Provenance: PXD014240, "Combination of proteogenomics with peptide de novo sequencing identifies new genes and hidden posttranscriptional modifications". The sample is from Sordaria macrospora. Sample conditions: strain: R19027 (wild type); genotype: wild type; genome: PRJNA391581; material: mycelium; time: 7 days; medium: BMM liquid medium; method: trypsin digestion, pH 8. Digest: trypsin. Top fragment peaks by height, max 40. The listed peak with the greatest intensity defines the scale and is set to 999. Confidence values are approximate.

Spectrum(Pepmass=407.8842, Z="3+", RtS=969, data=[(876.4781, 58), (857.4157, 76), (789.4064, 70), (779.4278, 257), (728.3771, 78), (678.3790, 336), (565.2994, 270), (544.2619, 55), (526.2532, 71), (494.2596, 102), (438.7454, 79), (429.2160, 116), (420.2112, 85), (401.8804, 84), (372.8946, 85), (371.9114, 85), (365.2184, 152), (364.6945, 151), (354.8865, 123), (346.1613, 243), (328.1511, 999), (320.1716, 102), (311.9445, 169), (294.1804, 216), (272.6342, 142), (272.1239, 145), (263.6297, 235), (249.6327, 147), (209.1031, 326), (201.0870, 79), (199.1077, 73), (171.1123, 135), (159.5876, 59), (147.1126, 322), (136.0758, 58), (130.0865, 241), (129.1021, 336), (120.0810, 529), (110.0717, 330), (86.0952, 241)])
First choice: HAHPTLAEAFK
Confidence: 0.99
Modifications: none; Formula: C56H84N16O15; Calculated mass: 1220.6302 Da; Matched intensity: 88%; Bonds covered: 9 of 10; Precursor neutral mass: 1220.631 Da; Termini: one end was not made by the enzyme
Labelled peaks: 147.1126: y1 | 294.1804: y2 | 365.2184: y3 | 494.2596: y4 | 565.2994: y5 | 678.3790: y6 | 779.4278: y7 | 876.4781: y8 | 438.7454: y8^2 | 209.1031: b2 | 346.1613: b3 | 544.2619: b5 | 272.6342: b5^2 | 728.3771: b7 | 364.6945: b7^2 | 429.2160: b8^2 | 129.1021: y1-H2O | 130.0865: y1-NH3 | 328.1511: b3-H2O | 526.2532: b5-H2O | 263.6297: b5-H2O^2 | 320.1716: b6-H2O^2 | 420.2112: b8-H2O^2 | 401.8804: prec-H2O^3 | 171.1123: int(PT-CO) | 199.1077: int(PT) | 201.0870: int(AE) | 272.1239: int(AEA) | 86.0952: imm. L/I | 110.0717: imm. H | 120.0810: imm. F